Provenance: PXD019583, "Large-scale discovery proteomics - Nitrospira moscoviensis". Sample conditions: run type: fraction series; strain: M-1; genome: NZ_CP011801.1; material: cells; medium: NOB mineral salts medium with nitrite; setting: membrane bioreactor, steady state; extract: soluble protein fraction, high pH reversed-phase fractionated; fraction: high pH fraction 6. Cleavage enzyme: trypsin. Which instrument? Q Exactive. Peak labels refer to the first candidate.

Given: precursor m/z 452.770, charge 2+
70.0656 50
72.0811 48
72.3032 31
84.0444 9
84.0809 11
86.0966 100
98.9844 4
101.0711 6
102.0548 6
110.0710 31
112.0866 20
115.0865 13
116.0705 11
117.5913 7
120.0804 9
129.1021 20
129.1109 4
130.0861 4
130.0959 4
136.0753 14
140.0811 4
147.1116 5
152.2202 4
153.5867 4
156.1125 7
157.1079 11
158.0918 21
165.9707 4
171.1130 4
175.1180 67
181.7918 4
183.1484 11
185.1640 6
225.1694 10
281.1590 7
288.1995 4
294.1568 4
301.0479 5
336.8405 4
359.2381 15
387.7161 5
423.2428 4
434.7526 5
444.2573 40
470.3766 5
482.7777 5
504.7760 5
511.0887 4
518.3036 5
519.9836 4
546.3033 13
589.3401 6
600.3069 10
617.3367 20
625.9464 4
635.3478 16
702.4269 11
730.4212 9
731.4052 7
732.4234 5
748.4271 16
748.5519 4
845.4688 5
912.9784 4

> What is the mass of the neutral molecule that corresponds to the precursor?
By the relation M = (m/z − 1.00728) × 2, M is 903.525 Da.

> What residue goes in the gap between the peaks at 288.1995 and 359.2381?
The interval measures 71.0386 and matches alanine (A), residue mass 71.0371.

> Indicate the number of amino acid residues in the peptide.
Its length is 7 residues.

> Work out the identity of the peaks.
m/z 175.1180: y1
m/z 288.1995: y2
m/z 359.2381: y3
m/z 635.3478: y5
m/z 748.4271: y6
m/z 546.3033: b4
m/z 617.3367: b5
m/z 730.4212: b6
m/z 157.1079: y1-18
m/z 158.0918: y1-17
m/z 731.4052: y6-17
m/z 600.3069: b5-17
m/z 129.1109: a1
m/z 518.3036: a4
m/z 589.3401: a5
m/z 702.4269: a6
m/z 444.2573: p-17(2+)
m/z 84.0444: imm E-18
m/z 86.0966: imm L/I
m/z 102.0548: imm E
m/z 112.0866: imm R-17
m/z 120.0804: imm F

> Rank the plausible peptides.
RLFEALR
Reliability: 99%

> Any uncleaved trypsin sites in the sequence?
1, namely after R1.

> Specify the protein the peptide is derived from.
Peptidase S9 prolyl oligopeptidase catalytic domain-containing protein (NITMOv2_1083, A0A0K2G9I1), residues 211 to 217.

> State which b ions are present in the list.
b4, b5 and b6.

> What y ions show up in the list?
y1, y2, y3, y5 and y6.